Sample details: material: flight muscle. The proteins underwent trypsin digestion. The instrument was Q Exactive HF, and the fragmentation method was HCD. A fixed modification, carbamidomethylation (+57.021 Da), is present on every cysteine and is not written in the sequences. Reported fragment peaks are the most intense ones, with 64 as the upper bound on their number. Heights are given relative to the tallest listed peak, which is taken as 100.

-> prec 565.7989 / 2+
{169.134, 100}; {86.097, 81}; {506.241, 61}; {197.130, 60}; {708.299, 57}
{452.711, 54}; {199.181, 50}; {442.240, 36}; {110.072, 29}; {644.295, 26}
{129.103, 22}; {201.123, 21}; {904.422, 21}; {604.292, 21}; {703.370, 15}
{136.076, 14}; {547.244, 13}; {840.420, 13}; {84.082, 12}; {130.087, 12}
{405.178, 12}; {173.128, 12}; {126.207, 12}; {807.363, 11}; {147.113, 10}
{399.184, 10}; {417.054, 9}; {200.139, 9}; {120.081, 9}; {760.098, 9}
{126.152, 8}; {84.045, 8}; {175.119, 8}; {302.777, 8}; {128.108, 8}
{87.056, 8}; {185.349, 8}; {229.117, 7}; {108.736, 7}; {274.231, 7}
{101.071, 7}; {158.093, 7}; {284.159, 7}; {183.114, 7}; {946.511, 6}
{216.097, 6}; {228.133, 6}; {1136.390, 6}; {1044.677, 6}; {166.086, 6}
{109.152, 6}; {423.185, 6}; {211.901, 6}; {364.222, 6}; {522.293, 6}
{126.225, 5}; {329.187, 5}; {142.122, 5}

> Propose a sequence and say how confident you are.
LIPVSDPSM(ox)R 99%

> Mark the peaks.
* 86.097 = Imm-L/I
* 158.093 = y1-NH3
* 175.119 = y1
* 199.181 = a2
* 284.159 = int(PVS)
* 442.240 = y4-CH4SO
* 452.711 = y8++
* 506.241 = y4
* 708.299 = y6
* 807.363 = y7
* 840.420 = y8-CH4SO
* 904.422 = y8

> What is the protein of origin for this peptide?
Titin (sls, Q9I7U4), residues 1581 to 1590.

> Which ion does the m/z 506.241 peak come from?
m/z: 506.241 | Ion: y4 | Description: the last 4 residues (PSMR), charge 1+